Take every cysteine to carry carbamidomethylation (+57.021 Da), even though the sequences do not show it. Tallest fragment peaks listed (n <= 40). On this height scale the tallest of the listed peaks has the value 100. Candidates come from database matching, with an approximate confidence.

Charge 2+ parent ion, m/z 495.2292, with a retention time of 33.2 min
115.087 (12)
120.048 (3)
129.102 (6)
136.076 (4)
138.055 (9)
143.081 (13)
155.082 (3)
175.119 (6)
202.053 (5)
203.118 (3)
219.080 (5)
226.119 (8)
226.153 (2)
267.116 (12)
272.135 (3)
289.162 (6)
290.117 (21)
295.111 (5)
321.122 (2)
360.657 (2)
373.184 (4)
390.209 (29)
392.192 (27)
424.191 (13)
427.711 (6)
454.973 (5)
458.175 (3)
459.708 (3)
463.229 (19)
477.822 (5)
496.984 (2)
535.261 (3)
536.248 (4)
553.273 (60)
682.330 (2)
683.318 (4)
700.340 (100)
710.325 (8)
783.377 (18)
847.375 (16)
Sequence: AAM(+15.99)FYTNR, probability 99%
Modifications: oxidation on M3
Molecular formula: C43H64N12O13S
Precursor error: +0.2 ppm
Explained intensity: 88%
Protein: Adenylyl cyclase-associated protein 1 (CAP1, Q01518)
Taxon: Homo sapiens
Neutral mass: 988.444 Da
Residues whose order the peaks leave open: none
Peaks accounted for:
115.087 (12) <a2>
120.048 (3) <?>
129.102 (6) <?>
136.076 (4) <Imm-Y>
138.055 (9) <?>
143.081 (13) <b2>
155.082 (3) <?>
175.119 (6) <y1>
202.053 (5) <?>
203.118 (3) <?>
219.080 (5) <internal-AM(+15.99)>
226.119 (8) <b3-CH4SO>
226.153 (2) <?>
267.116 (12) <internal-M(+15.99)F-CO>
272.135 (3) <y2-NH3>
289.162 (6) <y2>
290.117 (21) <b3>
295.111 (5) <internal-M(+15.99)F>
321.122 (2) <?>
360.657 (2) <?>
373.184 (4) <y3-NH3>
390.209 (29) <y3>
392.192 (27) <y6-CH4SO²⁺>
424.191 (13) <y6²⁺>
427.711 (6) <y7-CH4SO²⁺>
454.973 (5) <?>
458.175 (3) <internal-M(+15.99)FY>
459.708 (3) <y7²⁺>
463.229 (19) <p-CH4SO²⁺>
477.822 (5) <?>
496.984 (2) <?>
535.261 (3) <y4-H2O>
536.248 (4) <y4-NH3>
553.273 (60) <y4>
682.330 (2) <y5-H2O>
683.318 (4) <y5-NH3>
700.340 (100) <y5>
710.325 (8) <?>
783.377 (18) <y6-CH4SO>
847.375 (16) <y6>

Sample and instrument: Organism of origin: Homo sapiens. The experiment used HCD for fragmentation.